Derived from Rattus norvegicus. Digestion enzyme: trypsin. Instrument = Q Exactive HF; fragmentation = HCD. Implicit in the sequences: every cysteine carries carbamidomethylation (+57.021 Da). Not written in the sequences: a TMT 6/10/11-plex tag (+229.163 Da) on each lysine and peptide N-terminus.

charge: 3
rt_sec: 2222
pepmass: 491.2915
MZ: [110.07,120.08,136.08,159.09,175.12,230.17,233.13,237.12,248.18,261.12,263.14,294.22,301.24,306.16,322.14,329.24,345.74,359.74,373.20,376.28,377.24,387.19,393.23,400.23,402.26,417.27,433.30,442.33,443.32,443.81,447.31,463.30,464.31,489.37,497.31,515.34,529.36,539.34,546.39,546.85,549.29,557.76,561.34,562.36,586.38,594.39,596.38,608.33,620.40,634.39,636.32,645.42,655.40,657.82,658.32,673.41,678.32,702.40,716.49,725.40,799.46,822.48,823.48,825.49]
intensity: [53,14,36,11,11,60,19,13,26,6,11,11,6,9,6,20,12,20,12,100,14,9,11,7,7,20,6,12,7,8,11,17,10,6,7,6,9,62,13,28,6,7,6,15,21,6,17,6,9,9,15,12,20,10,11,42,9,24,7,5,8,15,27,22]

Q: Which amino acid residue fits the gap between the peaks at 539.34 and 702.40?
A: A residue mass of 163.06, that of tyrosine (Y), matches the observed gap of 163.06.

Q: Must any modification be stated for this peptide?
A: No, none.

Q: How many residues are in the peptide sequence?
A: 9 amino acid residues.

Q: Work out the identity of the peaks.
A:
376.28  y1
539.34  y2
702.40  y3
799.46  y4
400.23  y4++
329.24  b1
442.33  b2
529.36  b3
586.38  b4
673.41  b5
655.40  b5-H2O
301.24  a1
645.42  a5
136.08  immonium Y
230.17  cleaved tag

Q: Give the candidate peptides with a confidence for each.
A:
#1 VLSGSPYYK 99%

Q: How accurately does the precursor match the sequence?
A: The expected m/z is 491.2902, making the error +2.6 ppm.